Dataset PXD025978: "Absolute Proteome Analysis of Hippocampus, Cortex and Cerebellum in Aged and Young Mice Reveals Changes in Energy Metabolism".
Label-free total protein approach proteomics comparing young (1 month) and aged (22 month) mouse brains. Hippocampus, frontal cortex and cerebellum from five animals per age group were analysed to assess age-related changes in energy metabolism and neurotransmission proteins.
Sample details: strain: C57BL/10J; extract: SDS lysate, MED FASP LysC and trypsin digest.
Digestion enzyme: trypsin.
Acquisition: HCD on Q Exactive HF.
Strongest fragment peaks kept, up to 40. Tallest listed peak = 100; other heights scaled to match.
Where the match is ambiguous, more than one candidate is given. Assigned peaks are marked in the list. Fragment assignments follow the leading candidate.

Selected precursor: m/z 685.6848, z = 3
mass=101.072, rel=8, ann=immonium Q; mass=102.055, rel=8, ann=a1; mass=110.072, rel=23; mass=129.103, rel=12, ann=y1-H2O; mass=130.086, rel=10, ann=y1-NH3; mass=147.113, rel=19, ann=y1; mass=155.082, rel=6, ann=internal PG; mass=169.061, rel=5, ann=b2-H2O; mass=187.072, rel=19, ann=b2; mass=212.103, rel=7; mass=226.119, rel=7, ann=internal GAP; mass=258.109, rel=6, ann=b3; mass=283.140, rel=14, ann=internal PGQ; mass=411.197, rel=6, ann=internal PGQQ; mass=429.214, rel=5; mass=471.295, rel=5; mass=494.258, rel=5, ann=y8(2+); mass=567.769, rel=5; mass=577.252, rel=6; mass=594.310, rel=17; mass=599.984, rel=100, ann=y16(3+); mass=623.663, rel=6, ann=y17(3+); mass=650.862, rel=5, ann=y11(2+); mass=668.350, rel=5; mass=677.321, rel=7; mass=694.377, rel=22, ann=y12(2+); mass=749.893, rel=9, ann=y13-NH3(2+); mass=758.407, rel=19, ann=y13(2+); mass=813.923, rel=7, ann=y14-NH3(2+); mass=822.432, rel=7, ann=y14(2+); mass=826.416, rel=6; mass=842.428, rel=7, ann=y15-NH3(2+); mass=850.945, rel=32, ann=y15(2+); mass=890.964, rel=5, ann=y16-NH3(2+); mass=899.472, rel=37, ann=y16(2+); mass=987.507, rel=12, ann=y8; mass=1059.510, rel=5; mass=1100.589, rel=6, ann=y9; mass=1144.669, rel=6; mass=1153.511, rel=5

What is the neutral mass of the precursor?
Result 2054.033 Da; calc: (m/z − 1.00728) × 3.

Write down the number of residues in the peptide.
The peptide has 19 residues.

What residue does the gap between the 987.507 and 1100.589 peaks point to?
The spacing of 113.082 matches leucine or isoleucine (L/I), whose residue mass is 113.084.

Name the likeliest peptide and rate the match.
- EGAPGQQSTVLPREESLEK (confidence 99%)